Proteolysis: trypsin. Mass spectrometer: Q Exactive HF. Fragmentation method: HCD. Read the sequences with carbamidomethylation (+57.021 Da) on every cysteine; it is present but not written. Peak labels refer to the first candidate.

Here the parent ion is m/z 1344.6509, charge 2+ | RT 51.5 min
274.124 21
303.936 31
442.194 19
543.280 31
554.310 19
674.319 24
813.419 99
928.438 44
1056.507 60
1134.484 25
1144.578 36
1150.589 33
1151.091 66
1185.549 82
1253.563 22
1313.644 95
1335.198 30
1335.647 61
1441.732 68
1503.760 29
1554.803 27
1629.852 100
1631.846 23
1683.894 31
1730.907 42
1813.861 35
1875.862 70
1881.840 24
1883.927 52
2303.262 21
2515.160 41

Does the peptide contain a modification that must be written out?
No, nothing to report.

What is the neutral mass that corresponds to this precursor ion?
The value is 2687.287 Da, the product of (m/z − 1.00728) and 2.

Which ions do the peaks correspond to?
274.124 = internal AAM; 543.280 = b6; 554.310 = y4; 674.319 = b7; 813.419 = y7; 928.438 = y8; 1056.507 = y9; 1134.484 = b11; 1185.549 = y10; 1313.644 = y11; 1335.647 = prec-H2O++; 1441.732 = y12; 1503.760 = b14; 1554.803 = y13; 1683.894 = y14; 1875.862 = b17; 1883.927 = y16

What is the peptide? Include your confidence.
AITDAAMMAEELKKEQDTSAHLER 0.99

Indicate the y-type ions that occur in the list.
y4, y7, y8, y9, y10, y11, y12, y13, y14 and y16.

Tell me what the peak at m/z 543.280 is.
m/z 543.280 represents b6, namely the first 6 residues (AITDAA), charge 1+.

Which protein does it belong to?
Myosin-2 (Myh2, G3UW82), residues 1765 to 1788 (not unique: other genes encoding it, 8).

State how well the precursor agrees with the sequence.
The m/z should be 1344.6520 in theory, so the error is -0.8 ppm.